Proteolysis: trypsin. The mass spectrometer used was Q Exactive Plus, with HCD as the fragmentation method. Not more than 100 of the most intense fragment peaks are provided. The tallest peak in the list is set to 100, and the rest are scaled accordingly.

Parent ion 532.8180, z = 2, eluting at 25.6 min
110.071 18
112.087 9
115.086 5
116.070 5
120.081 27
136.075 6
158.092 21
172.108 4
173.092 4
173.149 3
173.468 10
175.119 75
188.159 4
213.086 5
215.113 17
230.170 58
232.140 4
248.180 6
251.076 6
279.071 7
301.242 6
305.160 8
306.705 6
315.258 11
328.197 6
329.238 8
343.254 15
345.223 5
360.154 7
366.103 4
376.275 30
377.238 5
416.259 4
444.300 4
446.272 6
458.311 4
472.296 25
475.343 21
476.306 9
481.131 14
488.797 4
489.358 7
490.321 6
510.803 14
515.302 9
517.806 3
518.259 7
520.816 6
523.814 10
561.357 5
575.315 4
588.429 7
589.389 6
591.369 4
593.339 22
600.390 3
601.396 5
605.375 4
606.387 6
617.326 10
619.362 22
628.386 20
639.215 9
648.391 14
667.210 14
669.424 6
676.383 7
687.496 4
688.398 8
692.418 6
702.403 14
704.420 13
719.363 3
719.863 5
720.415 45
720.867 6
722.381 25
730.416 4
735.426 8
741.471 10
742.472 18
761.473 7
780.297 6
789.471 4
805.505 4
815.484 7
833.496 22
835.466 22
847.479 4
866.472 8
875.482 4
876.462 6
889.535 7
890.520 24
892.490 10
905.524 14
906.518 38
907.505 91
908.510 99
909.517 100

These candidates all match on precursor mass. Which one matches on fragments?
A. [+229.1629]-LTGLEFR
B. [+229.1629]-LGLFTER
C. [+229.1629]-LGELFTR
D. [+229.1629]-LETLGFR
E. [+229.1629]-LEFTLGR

E, namely [+229.1629]-LEFTLGR.

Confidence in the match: high
Peak labels:
175.119 → y1+
232.140 → y2+
345.223 → y3+
446.272 → y4+
593.339 → y5+
722.381 → y6+
343.254 → b1+
472.296 → b2+
619.362 → b3+
720.415 → b4+
833.496 → b5+
890.520 → b6+
158.092 → y1-NH3+
215.113 → y2-NH3+
328.197 → y3-NH3+
702.403 → b4-H2O+
815.484 → b5-H2O+
315.258 → a1+
444.300 → a2+
591.369 → a3+
692.418 → a4+
805.505 → a5+
523.814 → p-H2O++
112.087 → imm R-NH3
120.081 → imm F
230.170 → tag ion